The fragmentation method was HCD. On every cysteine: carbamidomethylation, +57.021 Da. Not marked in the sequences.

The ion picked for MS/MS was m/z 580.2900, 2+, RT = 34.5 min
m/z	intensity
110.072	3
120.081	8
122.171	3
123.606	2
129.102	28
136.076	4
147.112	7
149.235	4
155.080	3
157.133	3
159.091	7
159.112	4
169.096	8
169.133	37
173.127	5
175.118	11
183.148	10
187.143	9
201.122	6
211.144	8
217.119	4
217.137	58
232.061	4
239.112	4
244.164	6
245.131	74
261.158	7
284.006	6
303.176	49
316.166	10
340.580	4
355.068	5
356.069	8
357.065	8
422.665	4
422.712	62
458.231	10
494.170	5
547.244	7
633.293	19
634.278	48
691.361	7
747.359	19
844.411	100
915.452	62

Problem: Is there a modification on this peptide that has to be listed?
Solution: No modifications to list.

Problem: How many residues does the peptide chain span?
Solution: The peptide is 10 residues long.

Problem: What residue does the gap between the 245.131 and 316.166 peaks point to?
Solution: The distance between the peaks is 71.035, which fits the residue mass of alanine (A), 71.037.

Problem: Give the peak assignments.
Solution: 175.118: y1, 303.176: y2, 547.244: y4, 634.278: y5, 747.359: y6, 844.411: y7, 422.712: y7(2+), 915.452: y8, 458.231: y8(2+), 245.131: b2, 316.166: b3, 217.137: a2, 169.096: internal AP, 173.127: internal LS-CO, 183.148: internal PL-CO, 201.122: internal LS, 211.144: internal PL

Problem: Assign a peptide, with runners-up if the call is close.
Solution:
1) LMAPLSEDQR (99%)

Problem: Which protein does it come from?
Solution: Importin-8 (IPO8, O15397), residues 979 to 988.

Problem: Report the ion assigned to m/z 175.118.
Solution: That peak, m/z 175.118, is y1: the last residue (R), charge 1+.

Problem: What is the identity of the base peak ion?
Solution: m/z 844.411 represents y7, namely the last 7 residues (PLSEDQR), charge 1+.

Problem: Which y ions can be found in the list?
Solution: y1, y2, y4, y5, y6, y7 and y8.